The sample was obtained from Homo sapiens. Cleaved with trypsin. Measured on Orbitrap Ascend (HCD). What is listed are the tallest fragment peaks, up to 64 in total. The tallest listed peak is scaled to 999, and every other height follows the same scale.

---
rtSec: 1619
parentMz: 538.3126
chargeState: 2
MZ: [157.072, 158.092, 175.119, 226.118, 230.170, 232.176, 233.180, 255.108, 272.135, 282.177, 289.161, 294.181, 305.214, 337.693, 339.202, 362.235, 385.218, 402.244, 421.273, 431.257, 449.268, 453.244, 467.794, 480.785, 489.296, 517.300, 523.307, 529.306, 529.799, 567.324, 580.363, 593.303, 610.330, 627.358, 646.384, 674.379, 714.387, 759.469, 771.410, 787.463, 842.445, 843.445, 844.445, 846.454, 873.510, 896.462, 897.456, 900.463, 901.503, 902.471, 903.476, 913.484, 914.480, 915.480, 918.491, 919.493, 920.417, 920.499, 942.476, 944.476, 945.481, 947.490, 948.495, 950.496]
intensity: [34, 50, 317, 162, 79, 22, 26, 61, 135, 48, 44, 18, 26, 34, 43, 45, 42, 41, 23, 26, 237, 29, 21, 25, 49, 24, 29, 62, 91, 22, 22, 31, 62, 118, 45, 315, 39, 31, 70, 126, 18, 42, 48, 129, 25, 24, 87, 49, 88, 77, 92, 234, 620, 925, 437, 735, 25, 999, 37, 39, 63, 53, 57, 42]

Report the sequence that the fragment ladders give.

Precursor: m/z 538.3126; charge: 2+; neutral mass: 1074.611 Da.

With water plus a proton (19.018) as the starting point, the y ladder from the C-terminus reads:
y1 175.119: +156.101 = R
y2 289.161: +114.042 = N
y3 402.244: +113.083 = L/I
y5 627.358: +225.114 = a mass that would fit P + Q
y6 714.387: +87.029 = S
Remaining mass between the last y ion and MH+: 361.23 = G with the terminal +304.21

Starting from a proton (1.007), the b series reads from the N-terminus:
b1 362.235: +361.228 = G with the terminal +304.21
b2 449.268: +87.033 = S
b4 674.379: +225.111 = a mass that would fit P + Q
b5 787.463: +113.084 = L/I
b6 901.503: +114.040 = N
MH+ - H2O - last b ion: 156.10 = R

Result: (tmtpro)-GS[225.111]LNR, incomplete where a mass is shown. Mass does not tell L from I, so L stands for either.

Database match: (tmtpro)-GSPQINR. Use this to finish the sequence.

225.111 = PQ (calculated 225.111)
Peptide mass: 1074.611 Da (calculated).

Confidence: 99%
Ions assigned: y(1) (175.119) | y(2) (289.161) | y(3) (402.244) | y(5) (627.358) | y(6) (714.387) | b(1) (362.235) | b(2) (449.268) | b(4) (674.379) | b(5) (787.463) | b(6) (901.503) | y(1)-NH3 (158.092) | y(2)-NH3 (272.135) | y(3)-NH3 (385.218) | y(5)-NH3 (610.330) | b(2)-H2O (431.257) | a(2) (421.273) | a(4) (646.384) | a(5) (759.469) | a(6) (873.510) | precursor-H2O++ (529.306) | precursor-NH3++ (529.799) | internal PQI (339.202) | internal PQIN (453.244) | whole tag (305.214)